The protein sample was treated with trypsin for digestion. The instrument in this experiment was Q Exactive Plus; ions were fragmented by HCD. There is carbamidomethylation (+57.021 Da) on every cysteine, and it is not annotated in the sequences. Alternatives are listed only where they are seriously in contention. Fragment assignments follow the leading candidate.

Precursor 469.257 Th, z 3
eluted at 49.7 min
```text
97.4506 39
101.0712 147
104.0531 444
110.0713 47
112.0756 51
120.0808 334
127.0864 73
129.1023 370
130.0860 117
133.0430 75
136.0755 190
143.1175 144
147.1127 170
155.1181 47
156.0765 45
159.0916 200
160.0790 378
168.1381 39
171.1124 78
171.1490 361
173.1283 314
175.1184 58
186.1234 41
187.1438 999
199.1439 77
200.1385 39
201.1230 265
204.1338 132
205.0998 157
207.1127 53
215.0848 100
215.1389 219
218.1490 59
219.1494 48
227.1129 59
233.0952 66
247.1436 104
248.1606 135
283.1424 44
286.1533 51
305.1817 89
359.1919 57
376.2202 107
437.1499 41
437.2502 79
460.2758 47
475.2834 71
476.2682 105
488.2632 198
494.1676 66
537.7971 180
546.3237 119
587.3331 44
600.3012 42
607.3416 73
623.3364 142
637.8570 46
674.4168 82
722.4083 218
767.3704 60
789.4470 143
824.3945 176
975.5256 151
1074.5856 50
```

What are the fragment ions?
104.0531	imm M
129.1023	y1-H2O
130.0860	y1-NH3
147.1127	y1
159.0916	imm W
186.1234	y2-H2O
204.1338	y2
205.0998	a2
215.0848	b2-H2O
233.0952	b2
305.1817	y3
359.1919	y4-NH3
376.2202	y4
475.2834	y5
488.2632	y9²⁺
537.7971	y10²⁺
546.3237	y6
587.3331	y11²⁺
637.8570	y12²⁺
674.4168	y7
789.4470	y8
975.5256	y9
1074.5856	y10

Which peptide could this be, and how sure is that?
MTVVWDKAVATGK
Chance of being right: 0.99
Competing matches: none in contention

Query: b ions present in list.
b2.

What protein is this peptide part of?
Dihydropyrimidinase-related protein 1 (Crmp1, P97427), residues 362 to 374.